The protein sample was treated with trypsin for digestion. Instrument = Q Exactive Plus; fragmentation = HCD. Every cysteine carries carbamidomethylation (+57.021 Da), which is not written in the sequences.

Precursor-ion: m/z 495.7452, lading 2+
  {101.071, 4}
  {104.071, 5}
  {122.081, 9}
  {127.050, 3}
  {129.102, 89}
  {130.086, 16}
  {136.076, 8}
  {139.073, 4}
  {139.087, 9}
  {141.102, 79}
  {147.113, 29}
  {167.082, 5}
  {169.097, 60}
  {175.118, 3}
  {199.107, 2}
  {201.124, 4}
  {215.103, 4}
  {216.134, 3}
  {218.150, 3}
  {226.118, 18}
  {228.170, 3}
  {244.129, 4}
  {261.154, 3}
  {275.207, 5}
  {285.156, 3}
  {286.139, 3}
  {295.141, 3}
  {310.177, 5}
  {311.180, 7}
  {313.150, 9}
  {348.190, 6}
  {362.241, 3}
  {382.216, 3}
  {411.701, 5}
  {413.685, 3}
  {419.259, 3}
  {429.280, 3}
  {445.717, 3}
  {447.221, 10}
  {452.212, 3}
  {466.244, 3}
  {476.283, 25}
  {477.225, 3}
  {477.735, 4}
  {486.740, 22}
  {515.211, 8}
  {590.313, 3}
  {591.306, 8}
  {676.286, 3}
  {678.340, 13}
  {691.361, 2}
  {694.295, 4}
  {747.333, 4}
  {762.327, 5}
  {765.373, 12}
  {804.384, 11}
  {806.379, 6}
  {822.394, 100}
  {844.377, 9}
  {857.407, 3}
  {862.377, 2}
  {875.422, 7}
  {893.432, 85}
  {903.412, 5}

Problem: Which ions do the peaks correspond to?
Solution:
mz,ion
822.39,y(9)
129.10,y(1)-H2O
893.43,y(10)
141.10,a(2)
169.10,b(2)
147.11,y(1)
476.28,y(5)
486.74,prec-H2O^2+
226.12,b(3)
130.09,y(1)-NH3
678.34,y(7)
765.37,y(8)
804.38,y(9)-H2O
447.22,y(10)^2+
844.38,b(10)
313.15,b(4)
515.21,b(6)
591.31,y(6)
875.42,y(10)-H2O
411.70,y(9)^2+
275.21,y(2)
413.69,b(10)-H2O^2+
216.13,int SK
295.14,b(4)-H2O
285.16,a(4)
419.26,y(4)
362.24,y(3)

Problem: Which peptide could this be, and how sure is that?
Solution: PAGSSDGGSKK
Reliability: 0.99